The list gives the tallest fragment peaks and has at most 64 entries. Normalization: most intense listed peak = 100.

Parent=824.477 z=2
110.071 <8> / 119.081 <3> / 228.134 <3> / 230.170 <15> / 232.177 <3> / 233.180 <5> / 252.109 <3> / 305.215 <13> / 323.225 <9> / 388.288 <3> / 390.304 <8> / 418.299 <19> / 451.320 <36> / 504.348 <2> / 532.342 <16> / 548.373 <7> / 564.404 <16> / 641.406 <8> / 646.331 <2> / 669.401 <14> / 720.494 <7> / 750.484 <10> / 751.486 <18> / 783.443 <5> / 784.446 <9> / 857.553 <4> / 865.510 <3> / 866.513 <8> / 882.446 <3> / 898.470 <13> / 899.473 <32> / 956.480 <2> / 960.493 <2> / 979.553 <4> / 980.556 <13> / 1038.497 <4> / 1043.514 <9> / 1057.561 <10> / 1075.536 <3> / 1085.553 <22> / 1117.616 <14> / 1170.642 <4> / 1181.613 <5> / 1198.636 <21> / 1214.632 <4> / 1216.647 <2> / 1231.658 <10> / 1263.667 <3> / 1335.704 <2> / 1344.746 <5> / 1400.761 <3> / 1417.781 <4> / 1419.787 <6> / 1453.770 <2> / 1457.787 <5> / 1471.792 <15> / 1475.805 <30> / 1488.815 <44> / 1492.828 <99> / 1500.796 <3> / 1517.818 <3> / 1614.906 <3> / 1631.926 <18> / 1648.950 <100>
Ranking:
#1 [TMTpro]-LNHNDWIK[TMTpro], probability 0.99
Mods: a TMTpro tag on the N-terminus and a TMTpro tag on K8
Elemental formula: C63[13C]14H120N16[15N]4O19
Explained intensity: 23%
Order not shown by the fragments: none
Ions assigned:
imm(H): 110.071
whole tag: 305.215
a1+: 390.304
b1+: 418.299
y1+: 451.320
a2+: 504.348
b2+: 532.342
y2+: 564.404
a3+: 641.406
b3+: 669.401
y3+: 750.484
b4+: 783.443
y4+: 865.510
b5+: 898.470
y5+: 979.553

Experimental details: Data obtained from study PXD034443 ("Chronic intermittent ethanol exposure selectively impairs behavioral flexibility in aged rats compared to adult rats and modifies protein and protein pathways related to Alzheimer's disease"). Material from Rattus norvegicus was analysed. Recorded for this sample: material: hippocampus; time: young adult (8 weeks old at start); tmt mix: ethanol gavage and water gavage rats; fraction: 9. Protease: trypsin. Instrument | Q Exactive HF.